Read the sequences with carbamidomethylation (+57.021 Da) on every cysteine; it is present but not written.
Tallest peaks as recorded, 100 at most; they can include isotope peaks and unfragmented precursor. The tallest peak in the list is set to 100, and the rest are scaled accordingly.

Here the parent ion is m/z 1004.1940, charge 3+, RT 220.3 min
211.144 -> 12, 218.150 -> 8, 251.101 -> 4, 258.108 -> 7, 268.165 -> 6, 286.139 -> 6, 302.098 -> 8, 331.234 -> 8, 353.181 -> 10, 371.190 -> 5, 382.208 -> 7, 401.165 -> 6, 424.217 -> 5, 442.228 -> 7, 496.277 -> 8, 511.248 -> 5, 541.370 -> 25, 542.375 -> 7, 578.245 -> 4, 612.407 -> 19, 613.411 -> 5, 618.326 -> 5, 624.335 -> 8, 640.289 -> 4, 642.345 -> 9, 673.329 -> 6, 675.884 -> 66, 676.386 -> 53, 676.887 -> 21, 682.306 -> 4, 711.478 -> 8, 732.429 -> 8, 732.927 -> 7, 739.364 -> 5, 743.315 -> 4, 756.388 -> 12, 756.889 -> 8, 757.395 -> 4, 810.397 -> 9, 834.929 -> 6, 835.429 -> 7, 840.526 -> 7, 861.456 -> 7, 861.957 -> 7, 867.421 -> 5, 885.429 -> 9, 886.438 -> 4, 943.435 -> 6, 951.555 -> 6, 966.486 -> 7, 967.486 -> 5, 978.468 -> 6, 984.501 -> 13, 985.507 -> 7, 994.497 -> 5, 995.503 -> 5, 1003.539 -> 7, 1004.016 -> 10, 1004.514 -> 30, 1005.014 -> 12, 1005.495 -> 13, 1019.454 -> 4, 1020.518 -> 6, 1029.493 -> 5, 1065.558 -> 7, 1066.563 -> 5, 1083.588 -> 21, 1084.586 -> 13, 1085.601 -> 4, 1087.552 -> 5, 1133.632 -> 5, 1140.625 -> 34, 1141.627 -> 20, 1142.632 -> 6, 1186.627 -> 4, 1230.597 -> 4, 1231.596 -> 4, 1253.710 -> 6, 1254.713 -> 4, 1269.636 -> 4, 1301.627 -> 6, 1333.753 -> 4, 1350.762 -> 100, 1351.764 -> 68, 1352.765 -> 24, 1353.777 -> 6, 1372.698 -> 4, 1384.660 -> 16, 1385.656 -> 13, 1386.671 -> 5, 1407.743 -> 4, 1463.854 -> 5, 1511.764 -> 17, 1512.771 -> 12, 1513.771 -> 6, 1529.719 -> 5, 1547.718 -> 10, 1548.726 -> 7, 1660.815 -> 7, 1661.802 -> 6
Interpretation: EQLASLGGEVVGEDYLPLGNT(fo)EVAPIIAK 90%
Chemical formula: C134H216N32O46; Calculated monoisotopic mass: 3009.5546 Da; Share of listed intensity explained: 71%; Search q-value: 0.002; Observed mass: 3009.560 Da; Stretches of unproven order: E1-Q2, S5-L6, V11-E13, G19-T21, P25-I26, A28-K29
Fragment assignments: 218.150 [y2 +AK], 331.234 [y3 +I], 541.370 [y5 +PI], 612.407 [y6 +A], 711.478 [y7 +V], 840.526 [y8 +E], 1140.625 [y11 +GNT(fo)], 1253.710 [y12 +L], 1350.762 [y13 +P], 675.884 [y13++], 1463.854 [y14 +L], 732.429 [y14++], 258.108 [b2 +EQ], 371.190 [b3 +L], 442.228 [b4 +A], 642.345 [b6 +SL], 756.388 [b8 +GG], 885.429 [b9 +E], 984.501 [b10 +V], 1269.636 [b13 +VGE], 1384.660 [b14 +D], 1547.718 [b15 +Y], 1660.815 [b16 +L], 951.555 [y9-H2O], 353.181 [b3-H2O], 424.217 [b4-H2O], 511.248 [b5-H2O], 624.335 [b6-H2O], 739.364 [b8-NH3], 867.421 [b9-H2O], 966.486 [b10-H2O], 1065.558 [b11-H2O], 1529.719 [b15-H2O], 211.144 [internal LP], 268.165 [internal PLG], 286.139 [internal GEV], 302.098 [internal GED], 382.208 [internal PLGN], 401.165 [internal VGED], 640.289 [internal PLGNT(fo)E], 542.375 [y5 isotope], 613.411 [y6 isotope], 676.386 [y13++ isotope], 676.887 [y13++ 2nd isotope], 732.927 [y14++ isotope], 757.395 [b8 isotope], 886.438 [b9 isotope], 967.486 [b10-H2O isotope], 985.507 [b10 isotope], 1066.563 [b11-H2O isotope], 1141.627 [y11 isotope], 1142.632 [y11 2nd isotope], 1254.713 [y12 isotope], 1351.764 [y13 isotope], 1352.765 [y13 2nd isotope], 1353.777 [y13 3rd isotope], 1385.656 [b14 isotope], 1386.671 [b14 2nd isotope], 1548.726 [b15 isotope]

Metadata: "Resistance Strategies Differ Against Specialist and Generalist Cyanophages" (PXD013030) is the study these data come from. Recorded for this sample: organism: Synechococcus; treatment: cyanophage infection. Peptides were generated by digestion with trypsin. Tandem mass spectra were obtained on Q Exactive by means of HCD fragmentation.